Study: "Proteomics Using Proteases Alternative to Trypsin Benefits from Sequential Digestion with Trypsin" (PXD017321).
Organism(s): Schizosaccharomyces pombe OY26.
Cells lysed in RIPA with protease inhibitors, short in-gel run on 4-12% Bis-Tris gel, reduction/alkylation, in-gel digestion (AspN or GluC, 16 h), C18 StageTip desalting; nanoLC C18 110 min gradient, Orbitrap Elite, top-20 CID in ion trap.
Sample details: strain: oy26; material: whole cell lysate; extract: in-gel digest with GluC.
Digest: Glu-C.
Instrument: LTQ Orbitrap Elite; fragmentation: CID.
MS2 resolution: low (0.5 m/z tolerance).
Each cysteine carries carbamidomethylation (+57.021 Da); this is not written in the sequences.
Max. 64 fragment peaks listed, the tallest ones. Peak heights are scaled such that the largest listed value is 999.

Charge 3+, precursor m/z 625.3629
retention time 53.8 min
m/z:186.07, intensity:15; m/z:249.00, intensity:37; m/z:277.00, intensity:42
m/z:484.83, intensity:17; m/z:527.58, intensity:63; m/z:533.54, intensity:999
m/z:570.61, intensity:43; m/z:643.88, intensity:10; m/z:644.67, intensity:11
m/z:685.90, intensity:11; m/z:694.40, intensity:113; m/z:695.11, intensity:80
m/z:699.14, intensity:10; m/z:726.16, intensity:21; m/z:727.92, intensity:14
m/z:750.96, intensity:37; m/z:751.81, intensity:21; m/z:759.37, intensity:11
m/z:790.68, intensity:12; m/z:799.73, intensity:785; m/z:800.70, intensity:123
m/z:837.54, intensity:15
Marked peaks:
694.40 y_13++
750.96 y_14++ +I
799.73 y_15++ +P
533.54 y_15+++
277.00 b_2+ +FE
249.00 a_2+
Leading candidate: FEPITTNALKKAKKGVE
Match confidence: 90%
Elemental formula: C85H144N22O25 | Calculated mass: 1873.0673 Da | Mass error: -0.2 ppm | Matched intensity: 81% | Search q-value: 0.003 | Species: Schizosaccharomyces pombe | Measured neutral mass: 1873.067 Da | Stretches of unproven order: F1-E2, T5-E17